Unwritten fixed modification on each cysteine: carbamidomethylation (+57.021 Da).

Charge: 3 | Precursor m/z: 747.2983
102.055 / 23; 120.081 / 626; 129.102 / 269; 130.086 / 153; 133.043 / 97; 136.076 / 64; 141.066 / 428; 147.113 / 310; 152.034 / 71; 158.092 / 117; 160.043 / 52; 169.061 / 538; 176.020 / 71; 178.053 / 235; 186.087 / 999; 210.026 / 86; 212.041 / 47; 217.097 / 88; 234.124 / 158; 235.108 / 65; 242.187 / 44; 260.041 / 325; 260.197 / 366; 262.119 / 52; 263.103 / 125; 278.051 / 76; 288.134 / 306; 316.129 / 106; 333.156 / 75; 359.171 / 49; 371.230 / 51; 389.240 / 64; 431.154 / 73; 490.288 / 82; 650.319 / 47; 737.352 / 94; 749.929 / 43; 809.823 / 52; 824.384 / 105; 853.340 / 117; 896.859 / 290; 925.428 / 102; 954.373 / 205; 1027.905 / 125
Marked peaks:
147.113: y1 +K
260.197: y2 +L
389.240: y3 +E
490.288: y4 +T
650.319: y5 +C
737.352: y6 +S
824.384: y7 +S
925.428: y8 +T
809.823: y13++
853.340: y14++ +S
896.859: y15++ +S
954.373: y16++ +D
1027.905: y17++ +F
186.087: b2 +AN
333.156: b3 +F
129.102: y1-H2O
130.086: y1-NH3
242.187: y2-H2O
371.230: y3-H2O
169.061: b2-NH3
316.129: b3-NH3
431.154: b4-NH3
158.092: a2
234.124: int. NF-CO
235.108: int. FD-CO
262.119: int. NF
263.103: int. FD
102.055: imm E
120.081: imm F
133.043: imm C(cam)
Candidate: ANFDSSCRCGCTSSCTELK
Certainty: very high
Molecular formula: C85H138N28O35S4
Theoretical neutral mass: 2238.8762 Da
Share of listed intensity explained: 74%
Bonds covered: 13 of 18
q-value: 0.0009
Precursor neutral mass: 2238.873 Da

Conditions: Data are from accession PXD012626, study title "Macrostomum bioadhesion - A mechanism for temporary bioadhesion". The sample was obtained from Macrostomum lignano. Proteins were cut into peptides with trypsin. Precursors were fragmented using HCD; instrument: Q Exactive.